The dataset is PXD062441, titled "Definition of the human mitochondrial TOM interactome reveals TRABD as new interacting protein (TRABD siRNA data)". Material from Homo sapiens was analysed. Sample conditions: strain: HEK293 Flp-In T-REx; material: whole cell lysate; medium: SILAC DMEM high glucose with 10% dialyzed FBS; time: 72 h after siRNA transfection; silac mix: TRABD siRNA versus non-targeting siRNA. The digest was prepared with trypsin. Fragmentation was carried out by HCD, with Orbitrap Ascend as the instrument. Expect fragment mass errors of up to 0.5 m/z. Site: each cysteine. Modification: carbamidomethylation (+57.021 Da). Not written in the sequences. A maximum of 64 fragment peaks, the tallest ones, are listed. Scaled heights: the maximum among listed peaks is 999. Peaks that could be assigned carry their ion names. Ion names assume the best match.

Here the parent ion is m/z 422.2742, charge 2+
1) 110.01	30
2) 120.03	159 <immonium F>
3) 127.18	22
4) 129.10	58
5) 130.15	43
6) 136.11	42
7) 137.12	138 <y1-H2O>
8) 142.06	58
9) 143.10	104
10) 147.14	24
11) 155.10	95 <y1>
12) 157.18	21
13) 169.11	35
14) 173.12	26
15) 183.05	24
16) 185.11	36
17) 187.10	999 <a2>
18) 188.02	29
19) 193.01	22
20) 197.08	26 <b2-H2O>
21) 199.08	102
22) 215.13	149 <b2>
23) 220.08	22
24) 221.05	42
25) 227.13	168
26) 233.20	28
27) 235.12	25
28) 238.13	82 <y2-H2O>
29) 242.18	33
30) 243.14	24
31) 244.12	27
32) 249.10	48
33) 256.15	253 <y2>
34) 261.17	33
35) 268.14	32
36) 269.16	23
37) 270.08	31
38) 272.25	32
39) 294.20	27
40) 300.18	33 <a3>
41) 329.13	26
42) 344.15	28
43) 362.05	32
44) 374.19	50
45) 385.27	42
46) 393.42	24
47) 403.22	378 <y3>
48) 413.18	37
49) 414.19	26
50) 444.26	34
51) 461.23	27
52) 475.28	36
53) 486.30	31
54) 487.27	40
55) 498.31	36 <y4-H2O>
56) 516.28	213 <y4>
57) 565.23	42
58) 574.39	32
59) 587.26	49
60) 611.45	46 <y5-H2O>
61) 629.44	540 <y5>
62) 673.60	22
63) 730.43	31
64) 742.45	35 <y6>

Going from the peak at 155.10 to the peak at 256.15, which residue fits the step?
The spacing comes out at 101.05. That corresponds to threonine (T), residue mass 101.05.

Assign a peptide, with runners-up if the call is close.
TIILFTK(+8.01) (very strong)

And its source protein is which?
Importin-11 (IPO11, Q9UI26), residues 269 to 275.

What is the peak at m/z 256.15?
Peak at m/z 256.15, assigned y2: the last 2 residues (TK), charge 1+.

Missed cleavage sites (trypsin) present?
No missed cleavages.